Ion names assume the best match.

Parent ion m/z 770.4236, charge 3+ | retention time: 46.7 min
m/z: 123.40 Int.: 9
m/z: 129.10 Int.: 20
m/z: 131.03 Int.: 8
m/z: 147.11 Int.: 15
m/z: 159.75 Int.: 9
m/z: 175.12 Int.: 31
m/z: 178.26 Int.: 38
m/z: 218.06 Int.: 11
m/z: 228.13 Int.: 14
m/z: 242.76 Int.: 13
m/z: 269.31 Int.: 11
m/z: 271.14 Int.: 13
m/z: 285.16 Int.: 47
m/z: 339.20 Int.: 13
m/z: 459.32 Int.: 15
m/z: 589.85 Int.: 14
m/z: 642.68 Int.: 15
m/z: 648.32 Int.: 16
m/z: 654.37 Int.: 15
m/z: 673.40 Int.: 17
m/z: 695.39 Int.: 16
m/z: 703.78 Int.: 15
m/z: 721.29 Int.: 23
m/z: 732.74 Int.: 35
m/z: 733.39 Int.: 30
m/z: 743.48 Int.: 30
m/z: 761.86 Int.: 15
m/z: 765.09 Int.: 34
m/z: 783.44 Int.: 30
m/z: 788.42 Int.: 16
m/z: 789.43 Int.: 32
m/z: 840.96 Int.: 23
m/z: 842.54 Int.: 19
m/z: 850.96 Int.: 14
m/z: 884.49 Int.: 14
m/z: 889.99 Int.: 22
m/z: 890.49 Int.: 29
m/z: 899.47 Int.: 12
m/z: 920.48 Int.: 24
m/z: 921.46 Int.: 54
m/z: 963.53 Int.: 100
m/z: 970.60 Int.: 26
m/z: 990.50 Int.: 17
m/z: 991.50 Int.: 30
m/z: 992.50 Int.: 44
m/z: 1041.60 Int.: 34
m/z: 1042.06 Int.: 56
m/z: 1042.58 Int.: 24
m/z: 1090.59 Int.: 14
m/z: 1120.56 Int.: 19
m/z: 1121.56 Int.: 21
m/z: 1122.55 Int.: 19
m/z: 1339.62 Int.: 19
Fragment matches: 147.11 (y1 +K), 743.48 (y6), 842.54 (y7 +V), 970.60 (y8 +Q), 589.85 (y10^2 +HA), 654.37 (y11^2 +E), 889.99 (y15^2), 963.53 (y16^2 +F), 228.13 (b2 +IN), 285.16 (b3 +G), 129.10 (y1-H2O), 271.14 (internal NGV), 890.49 (y15^2 13C)
Best candidate: INGVFVDKEEHAQVVELVRK (confidence 99%)
Modified residues: none
Elemental formula: C103H169N29O31
Monoisotopic mass: 2308.2539 Da
Error: -2.1 ppm
Taxon: Mus musculus

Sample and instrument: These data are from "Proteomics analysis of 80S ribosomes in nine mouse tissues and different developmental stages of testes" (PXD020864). Organism: Mus musculus. Protease used: trypsin. Acquisition: HCD on Orbitrap Fusion Lumos.